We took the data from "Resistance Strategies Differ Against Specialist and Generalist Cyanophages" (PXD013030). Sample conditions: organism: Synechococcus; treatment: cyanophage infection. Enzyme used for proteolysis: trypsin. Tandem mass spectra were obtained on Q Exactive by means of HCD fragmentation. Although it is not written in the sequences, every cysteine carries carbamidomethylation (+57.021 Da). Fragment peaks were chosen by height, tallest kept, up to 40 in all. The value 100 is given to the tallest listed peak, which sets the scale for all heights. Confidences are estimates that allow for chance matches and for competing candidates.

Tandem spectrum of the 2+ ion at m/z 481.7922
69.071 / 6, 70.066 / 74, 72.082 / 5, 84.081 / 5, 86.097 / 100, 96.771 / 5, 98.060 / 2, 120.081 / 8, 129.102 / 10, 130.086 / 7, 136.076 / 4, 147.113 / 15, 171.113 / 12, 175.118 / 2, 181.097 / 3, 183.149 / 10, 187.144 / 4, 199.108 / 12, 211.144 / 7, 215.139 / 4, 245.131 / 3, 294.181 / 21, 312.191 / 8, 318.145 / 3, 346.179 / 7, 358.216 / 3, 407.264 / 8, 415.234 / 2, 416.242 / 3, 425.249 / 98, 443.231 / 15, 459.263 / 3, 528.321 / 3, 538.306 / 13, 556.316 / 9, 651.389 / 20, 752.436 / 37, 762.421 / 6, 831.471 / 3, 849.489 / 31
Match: IPTLMLFK
Chance of being right: 0.85
Alternatives: IPTLMIFK (confidence 0.15)
The I/L forms fit the peaks equally well.
Calculated mass: 961.5671 Da
Intensity explained: 94%
Backbone bonds with an ion: 7 of 7
Observed mass: 961.570 Da
Stretches of unproven order: none
Peak labels, taking the likeliest candidate:
- 70.07: imm(P)
- 84.08: imm(K-NH3)
- 86.10: imm(L/I)
- 120.08: imm(F)
- 129.10: y1-H2O
- 130.09: y1-NH3
- 147.11: y1
- 171.11: int PT-CO
- 181.10: int PT-H2O
- 183.15: a2
- 187.14: int TL-CO
- 199.11: int PT
- 211.14: b2
- 215.14: int TL
- 245.13: int LM
- 294.18: y2
- 312.19: b3
- 346.18: int TLM
- 358.22: int LML
- 407.26: y3
- 416.24: y7-H2O^2
- 425.25: y7^2
- 443.23: int PTLM
- 459.26: int TLML
- 528.32: a5
- 538.31: y4
- 556.32: b5
- 651.39: y5
- 752.44: y6
- 831.47: y7-H2O
- 849.49: y7